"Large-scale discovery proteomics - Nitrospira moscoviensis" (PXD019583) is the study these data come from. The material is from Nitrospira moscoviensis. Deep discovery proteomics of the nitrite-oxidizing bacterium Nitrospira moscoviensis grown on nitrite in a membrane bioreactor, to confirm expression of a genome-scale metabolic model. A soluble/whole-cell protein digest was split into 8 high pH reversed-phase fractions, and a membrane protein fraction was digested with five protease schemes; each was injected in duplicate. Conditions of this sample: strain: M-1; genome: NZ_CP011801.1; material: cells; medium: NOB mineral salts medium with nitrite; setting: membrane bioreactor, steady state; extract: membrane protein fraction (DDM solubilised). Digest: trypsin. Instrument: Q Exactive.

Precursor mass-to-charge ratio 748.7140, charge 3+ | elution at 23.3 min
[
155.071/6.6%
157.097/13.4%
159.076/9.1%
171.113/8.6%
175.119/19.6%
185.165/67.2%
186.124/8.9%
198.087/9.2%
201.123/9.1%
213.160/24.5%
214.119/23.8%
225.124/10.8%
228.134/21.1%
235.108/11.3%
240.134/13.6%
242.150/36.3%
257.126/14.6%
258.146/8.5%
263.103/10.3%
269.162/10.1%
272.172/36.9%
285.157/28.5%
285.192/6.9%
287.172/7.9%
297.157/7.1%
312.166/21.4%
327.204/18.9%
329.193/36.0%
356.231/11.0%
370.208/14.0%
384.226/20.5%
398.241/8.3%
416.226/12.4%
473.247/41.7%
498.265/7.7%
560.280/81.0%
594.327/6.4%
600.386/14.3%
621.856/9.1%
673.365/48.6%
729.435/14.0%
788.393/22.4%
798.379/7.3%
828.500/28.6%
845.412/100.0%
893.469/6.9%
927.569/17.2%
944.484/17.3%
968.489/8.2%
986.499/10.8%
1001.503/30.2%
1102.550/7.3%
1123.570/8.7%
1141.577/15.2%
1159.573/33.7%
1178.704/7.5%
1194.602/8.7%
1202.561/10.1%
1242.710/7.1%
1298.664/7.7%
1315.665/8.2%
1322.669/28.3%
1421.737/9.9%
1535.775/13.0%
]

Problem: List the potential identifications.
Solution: LQQGASGSSLGVGTGVGDISGSPGR
Assignment confidence: 99%

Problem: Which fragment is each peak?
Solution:
845.412 → y9
560.280 → y6
673.365 → y7
473.247 → y5
242.150 → b2
329.193 → y3
1159.573 → y13
1001.503 → y11
214.119 → internal GVG
788.393 → y8
312.166 → y3-NH3
175.119 → y1
944.484 → y10
257.126 → internal QQ
370.208 → b3
240.134 → internal SLG-H2O
157.097 → internal GV
416.226 → y4
225.124 → b2-NH3
986.499 → b11
201.123 → internal SL
159.076 → internal AS
171.113 → internal LG
258.146 → internal SLG
968.489 → b11-H2O
1315.665 → y15
498.265 → b5
1102.550 → y12
798.379 → b9-H2O
Probable co-eluting peptide: IVGGVAVINVGAATETEMKEKK (3+), giving b2 213.160, b4 327.204, y9 1123.570, y10 1194.602, y12 1322.669, y13 1421.737, y14 1535.775